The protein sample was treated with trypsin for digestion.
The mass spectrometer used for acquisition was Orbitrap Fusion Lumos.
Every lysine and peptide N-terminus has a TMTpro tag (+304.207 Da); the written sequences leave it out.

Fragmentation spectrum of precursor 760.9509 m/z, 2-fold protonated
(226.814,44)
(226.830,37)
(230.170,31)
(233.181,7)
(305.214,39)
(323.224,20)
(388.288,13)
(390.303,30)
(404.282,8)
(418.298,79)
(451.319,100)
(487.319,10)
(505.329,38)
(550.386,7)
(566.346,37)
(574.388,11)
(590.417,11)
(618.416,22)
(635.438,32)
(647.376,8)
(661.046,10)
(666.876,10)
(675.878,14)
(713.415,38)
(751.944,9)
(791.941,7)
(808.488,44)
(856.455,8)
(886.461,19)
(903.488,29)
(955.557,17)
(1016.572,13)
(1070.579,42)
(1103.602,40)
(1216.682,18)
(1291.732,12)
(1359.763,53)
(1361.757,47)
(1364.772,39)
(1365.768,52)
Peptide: LSLW[+3.9949]FDK (confidence 90%)
Modifications: oxidation to kynurenine on W4 | Molecular formula: C60[13C]14H115N11[15N]4O18 | Precursor mass error: -1.5 ppm | Matched intensity: 56% | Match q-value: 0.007 | From protein: EF-hand domain-containing protein (Bd2723, Q6MJP7) | Species: Bdellovibrio bacteriovorus
Ions assigned: {"y1": 451.319, "b1": 418.298, "b4": 808.488, "b6": 1070.579, "y6": 1103.602, "whole tag": 305.214, "y3": 713.415, "b2": 505.329, "y2": 566.346, "a1": 390.303, "y4": 903.488, "b3": 618.416, "y4-NH3": 886.461, "b5": 955.557, "y5": 1016.572, "a3": 590.417, "b2-H2O": 487.319, "p-H2O^2": 751.944}